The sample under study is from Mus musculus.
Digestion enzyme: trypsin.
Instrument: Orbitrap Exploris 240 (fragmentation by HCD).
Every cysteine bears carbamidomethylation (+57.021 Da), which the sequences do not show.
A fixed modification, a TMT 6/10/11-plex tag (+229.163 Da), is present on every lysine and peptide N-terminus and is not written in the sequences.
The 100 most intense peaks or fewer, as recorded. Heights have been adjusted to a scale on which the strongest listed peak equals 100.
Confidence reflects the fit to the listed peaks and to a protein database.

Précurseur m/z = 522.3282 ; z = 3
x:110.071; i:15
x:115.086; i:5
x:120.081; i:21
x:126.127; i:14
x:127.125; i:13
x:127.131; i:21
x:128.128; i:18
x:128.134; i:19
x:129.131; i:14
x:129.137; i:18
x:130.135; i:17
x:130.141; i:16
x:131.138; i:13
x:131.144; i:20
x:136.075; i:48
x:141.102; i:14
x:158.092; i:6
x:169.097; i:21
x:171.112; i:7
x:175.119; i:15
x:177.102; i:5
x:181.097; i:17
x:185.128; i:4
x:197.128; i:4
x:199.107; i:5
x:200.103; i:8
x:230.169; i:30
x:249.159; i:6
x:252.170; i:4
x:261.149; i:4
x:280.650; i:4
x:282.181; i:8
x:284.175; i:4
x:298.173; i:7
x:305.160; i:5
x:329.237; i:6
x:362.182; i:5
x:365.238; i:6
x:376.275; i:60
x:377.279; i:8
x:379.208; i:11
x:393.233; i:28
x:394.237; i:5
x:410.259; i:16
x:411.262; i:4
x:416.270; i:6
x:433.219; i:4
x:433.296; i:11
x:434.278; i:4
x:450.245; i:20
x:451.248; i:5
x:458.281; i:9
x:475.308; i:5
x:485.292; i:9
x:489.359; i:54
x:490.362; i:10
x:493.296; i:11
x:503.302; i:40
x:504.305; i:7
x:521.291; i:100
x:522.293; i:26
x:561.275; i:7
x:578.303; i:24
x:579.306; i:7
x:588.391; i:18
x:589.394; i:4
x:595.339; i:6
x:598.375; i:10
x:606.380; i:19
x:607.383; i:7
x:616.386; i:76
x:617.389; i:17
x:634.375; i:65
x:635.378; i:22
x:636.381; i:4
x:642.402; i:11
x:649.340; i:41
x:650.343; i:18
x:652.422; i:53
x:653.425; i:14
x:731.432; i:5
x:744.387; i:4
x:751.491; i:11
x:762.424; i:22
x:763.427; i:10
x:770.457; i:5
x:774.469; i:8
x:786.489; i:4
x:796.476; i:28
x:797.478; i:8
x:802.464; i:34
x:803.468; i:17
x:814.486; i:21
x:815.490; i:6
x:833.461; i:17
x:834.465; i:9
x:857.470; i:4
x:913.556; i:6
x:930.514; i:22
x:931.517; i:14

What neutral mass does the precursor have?
M = (m/z − 1.00728) × 3 = 1563.963 Da.

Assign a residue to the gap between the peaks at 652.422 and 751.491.
The residue mass of valine (V) is 99.068, which matches the gap of 99.069.

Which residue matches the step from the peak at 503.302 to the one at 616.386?
Subtraction gives 113.084, which matches the residue mass of leucine or isoleucine (L/I) (113.084).

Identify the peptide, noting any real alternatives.
VSSLPTVYLK (almost certain)

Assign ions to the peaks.
- reporter, 126.127
- reporter, 127.125
- reporter, 127.131
- reporter, 128.128
- reporter, 128.134
- reporter, 129.131
- reporter, 129.137
- reporter, 130.135
- reporter, 130.141
- reporter, 131.138
- reporter, 131.144
- immonium Y, 136.075
- intact tag, 230.169
- internal SLP, 298.173
- b1, 329.237
- y1, 376.275
- y1+i, 377.279
- internal LPTV, 411.262
- b2, 416.270
- b3-H2O, 485.292
- y2, 489.359
- y2+i, 490.362
- b3, 503.302
- b3+i, 504.305
- a4, 588.391
- a4+i, 589.394
- b4-H2O, 598.375
- b4, 616.386
- b4+i, 617.389
- y3, 652.422
- y3+i, 653.425
- y4, 751.491
- a6, 786.489
- b6-H2O, 796.476
- b6-H2O+i, 797.478
- b6, 814.486
- b6+i, 815.490
- b7, 913.556
Likely interfering peptide: YQIPALAQAGFR/3 at m/z 521.97, with y1 175.119, y3 379.208, y4 450.245, b2 521.291, y5 578.303, b3 634.375, y6 649.340, b4 731.432, y7 762.424, b5 802.464, y8 833.461, y9 930.514